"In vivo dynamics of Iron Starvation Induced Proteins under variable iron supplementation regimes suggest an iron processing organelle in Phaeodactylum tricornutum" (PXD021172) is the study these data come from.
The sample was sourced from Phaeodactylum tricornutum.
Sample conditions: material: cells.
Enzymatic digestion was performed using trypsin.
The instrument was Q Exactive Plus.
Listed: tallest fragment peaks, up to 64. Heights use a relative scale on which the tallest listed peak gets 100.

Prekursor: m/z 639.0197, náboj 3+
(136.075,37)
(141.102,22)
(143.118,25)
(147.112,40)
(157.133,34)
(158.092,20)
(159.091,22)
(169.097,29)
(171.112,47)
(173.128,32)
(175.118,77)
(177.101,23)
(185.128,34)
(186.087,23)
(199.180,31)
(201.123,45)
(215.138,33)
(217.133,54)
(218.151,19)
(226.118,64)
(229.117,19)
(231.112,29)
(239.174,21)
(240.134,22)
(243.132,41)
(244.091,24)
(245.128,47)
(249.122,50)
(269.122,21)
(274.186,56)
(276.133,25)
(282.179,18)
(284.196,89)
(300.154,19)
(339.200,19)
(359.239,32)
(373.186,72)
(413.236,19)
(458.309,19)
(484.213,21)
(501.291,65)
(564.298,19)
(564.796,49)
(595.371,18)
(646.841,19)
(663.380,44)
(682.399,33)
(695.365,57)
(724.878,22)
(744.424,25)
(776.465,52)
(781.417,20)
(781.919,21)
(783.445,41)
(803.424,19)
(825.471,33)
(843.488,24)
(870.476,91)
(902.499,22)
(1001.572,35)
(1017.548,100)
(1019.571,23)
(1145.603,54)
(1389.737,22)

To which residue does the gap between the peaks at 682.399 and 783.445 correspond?
A gap of 101.046 fits threonine (T), residue mass 101.048.

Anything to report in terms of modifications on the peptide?
None to report.

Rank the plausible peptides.
LGLLEPFQFSTSHVALR
Estimated confidence: 99%

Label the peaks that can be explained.
143.118: a(2) | 158.092: y(1)-NH3 | 171.112: b(2) | 175.118: y(1) | 284.196: b(3) | 359.239: y(3) | 373.186: internal PFQ | 413.236: internal GLLE | 458.309: y(4) | 564.298: y(10)-H2O++ | 564.796: y(10)-NH3++ | 595.371: y(5) | 646.841: y(11)++ | 682.399: y(6) | 695.365: y(12)++ | 783.445: y(7) | 870.476: y(8) | 1017.548: y(9) | 1145.603: y(10)

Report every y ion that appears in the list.
y1, y3, y4, y5, y6, y7, y8, y9, y10, y11 and y12.

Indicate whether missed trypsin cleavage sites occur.
None present.